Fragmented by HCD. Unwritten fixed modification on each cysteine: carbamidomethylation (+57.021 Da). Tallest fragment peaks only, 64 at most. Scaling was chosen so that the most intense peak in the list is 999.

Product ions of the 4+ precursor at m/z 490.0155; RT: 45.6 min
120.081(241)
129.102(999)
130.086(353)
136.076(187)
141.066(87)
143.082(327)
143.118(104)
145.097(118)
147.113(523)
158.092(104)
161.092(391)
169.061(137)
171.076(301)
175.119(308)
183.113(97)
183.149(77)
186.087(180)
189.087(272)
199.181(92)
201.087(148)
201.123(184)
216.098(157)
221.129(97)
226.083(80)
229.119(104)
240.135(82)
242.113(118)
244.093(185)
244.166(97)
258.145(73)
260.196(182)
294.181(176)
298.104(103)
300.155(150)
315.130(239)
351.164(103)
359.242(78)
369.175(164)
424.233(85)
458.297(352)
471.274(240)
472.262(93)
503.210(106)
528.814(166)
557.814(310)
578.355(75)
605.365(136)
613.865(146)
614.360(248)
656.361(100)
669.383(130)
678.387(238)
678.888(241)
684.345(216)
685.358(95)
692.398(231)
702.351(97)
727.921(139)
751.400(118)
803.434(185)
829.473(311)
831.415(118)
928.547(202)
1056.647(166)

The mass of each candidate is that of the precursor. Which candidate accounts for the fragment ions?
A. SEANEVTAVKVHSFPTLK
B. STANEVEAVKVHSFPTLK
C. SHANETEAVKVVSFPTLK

B, namely STANEVEAVKVHSFPTLK. Looking at matched b and y ions, we get 9 for A, 11 for B and 5 for C.

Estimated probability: 99%
Interpreted peaks:
ion	m/z
y1+	147.113
y2+	260.196
y4+	458.297
y5+	605.365
y6+	692.398
y9++	528.814
y11++	613.865
y12++	678.387
y13++	727.921
b2+	189.087
b5+	503.210
y1-H2O+	129.102
y1-NH3+	130.086
y5-H2O++	294.181
y12-H2O++	669.383
b2-H2O+	171.076
b3-H2O+	242.113
a2+	161.092
internal VEA	300.155
internal ANE	315.130
F immonium	120.081
y12++ M+1	678.888